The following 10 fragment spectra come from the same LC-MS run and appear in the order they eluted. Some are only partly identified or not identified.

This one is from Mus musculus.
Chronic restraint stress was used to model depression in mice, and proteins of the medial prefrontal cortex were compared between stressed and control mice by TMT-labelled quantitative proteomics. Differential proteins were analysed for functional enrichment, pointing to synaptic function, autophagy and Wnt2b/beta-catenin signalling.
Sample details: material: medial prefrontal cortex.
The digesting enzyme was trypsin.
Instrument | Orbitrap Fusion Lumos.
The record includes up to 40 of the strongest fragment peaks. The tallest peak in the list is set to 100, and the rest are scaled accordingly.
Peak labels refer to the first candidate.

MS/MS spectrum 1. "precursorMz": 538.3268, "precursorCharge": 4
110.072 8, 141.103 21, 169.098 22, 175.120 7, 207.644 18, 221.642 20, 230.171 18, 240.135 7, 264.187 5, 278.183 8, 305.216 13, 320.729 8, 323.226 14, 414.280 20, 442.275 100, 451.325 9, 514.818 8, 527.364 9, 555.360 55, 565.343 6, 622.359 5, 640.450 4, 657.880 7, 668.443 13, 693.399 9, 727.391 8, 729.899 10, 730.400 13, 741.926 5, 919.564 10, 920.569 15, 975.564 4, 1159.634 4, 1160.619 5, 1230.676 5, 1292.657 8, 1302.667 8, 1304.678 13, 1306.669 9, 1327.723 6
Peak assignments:
- internal-PA-CO, 141.103
- internal-PA, 169.098
- y1, 175.120
- y4^2+, 221.642
- y5^2+, 278.183
- whole tag, 305.216
- y4, 442.275
- y5, 555.360
- y6, 668.443
- b4, 693.399
Possible peptides:
* [+304.2071]-VMGTNDGK[+304.2071]ALLPAVR [moderate, 70%]
* other [very low, 30%]

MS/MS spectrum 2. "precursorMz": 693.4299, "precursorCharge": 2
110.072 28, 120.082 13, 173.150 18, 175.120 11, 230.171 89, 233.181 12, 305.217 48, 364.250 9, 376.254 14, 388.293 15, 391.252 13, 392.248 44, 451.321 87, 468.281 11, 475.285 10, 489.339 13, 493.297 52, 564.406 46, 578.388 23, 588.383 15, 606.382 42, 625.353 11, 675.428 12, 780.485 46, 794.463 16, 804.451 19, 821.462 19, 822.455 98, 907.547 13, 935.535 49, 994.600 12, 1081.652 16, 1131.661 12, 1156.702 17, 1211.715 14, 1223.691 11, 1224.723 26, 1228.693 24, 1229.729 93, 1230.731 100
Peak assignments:
- whole tag, 305.217
- a1, 364.250
- b1, 392.248
- y1, 451.321
- b2-H2O, 475.285
- b2, 493.297
- y2, 564.406
- a3, 578.388
- b3, 606.382
- y4, 780.485
- a5, 794.463
- b5-H2O, 804.451
- b5, 822.455
- a6, 907.547
- b6, 935.535
Possible peptides:
* [+304.2071]-STISEIK[+304.2071] [moderate, 80%]
* other [very low, 20%]

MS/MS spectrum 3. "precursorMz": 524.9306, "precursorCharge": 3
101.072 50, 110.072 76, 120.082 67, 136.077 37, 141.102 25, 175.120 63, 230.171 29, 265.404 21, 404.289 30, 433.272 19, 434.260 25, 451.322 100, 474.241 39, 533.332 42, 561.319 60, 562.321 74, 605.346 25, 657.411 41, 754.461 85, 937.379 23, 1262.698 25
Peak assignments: no assignments
Possible peptides: not identified

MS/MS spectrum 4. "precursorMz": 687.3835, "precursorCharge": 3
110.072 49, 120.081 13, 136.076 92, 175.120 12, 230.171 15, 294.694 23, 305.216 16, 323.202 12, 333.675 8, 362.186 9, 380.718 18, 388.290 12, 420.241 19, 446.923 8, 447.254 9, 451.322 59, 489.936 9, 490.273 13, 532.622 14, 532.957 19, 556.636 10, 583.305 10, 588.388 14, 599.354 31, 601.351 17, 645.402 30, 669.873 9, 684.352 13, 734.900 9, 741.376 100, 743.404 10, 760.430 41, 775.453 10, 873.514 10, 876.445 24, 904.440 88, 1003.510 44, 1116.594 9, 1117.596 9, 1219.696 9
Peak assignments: no assignments
Possible peptides: not identified

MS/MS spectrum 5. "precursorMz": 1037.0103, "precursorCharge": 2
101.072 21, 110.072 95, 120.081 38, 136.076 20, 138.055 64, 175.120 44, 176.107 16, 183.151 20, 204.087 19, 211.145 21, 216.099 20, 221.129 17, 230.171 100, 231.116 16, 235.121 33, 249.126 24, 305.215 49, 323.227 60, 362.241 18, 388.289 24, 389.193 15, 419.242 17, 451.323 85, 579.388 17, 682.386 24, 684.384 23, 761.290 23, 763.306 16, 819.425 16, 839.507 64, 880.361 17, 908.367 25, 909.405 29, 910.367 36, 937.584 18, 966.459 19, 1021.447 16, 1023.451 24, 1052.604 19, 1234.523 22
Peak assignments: no assignments
Possible peptides: unidentified

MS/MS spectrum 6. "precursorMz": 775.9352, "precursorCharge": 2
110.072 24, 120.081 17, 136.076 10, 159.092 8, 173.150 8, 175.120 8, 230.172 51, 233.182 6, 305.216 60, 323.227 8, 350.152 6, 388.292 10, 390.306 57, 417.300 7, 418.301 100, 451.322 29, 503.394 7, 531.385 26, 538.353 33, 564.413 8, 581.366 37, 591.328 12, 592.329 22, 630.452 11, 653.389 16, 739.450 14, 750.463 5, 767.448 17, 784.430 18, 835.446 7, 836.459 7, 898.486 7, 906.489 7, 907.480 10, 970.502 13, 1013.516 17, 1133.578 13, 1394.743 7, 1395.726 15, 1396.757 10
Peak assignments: no assignments
Possible peptides: no peptide assigned

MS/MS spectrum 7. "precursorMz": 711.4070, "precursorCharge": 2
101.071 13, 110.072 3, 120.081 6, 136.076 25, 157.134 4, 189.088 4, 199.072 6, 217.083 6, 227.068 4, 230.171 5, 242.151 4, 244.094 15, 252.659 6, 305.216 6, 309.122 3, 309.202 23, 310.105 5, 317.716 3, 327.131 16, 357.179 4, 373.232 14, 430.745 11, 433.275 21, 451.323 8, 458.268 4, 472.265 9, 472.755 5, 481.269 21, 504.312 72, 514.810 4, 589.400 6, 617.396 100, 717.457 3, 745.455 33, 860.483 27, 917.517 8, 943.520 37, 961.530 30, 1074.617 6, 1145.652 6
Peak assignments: no assignments
Possible peptides: no confident match

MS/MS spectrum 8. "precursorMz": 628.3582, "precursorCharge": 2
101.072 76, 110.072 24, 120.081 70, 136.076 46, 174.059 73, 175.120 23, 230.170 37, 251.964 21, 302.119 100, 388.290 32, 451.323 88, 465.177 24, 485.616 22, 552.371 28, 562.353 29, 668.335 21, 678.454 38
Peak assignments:
- immonium Q, 101.072
- immonium Y, 136.076
- b1, 174.059
- b2, 302.119
- y1, 451.323
- y3, 678.454
Possible peptides:
* [+42.0106]-MQYLNIK[+304.2071] [moderate, 75%]
* other [very low, 25%]

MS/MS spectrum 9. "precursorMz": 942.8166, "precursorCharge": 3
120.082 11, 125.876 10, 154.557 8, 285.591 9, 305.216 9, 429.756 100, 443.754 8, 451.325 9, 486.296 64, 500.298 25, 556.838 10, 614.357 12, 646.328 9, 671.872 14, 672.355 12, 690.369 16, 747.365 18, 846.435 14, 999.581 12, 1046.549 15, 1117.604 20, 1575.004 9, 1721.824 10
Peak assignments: no assignments
Possible peptides: no reliable match

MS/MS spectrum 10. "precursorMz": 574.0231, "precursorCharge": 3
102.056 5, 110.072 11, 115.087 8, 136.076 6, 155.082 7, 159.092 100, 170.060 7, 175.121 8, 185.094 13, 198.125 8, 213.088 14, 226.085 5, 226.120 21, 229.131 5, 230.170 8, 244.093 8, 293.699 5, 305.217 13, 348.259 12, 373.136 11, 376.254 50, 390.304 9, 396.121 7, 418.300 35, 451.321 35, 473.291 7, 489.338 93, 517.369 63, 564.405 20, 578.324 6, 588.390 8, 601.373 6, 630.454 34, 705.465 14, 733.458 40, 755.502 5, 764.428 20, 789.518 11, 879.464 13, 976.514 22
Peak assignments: no assignments
Possible peptides: no peptide assigned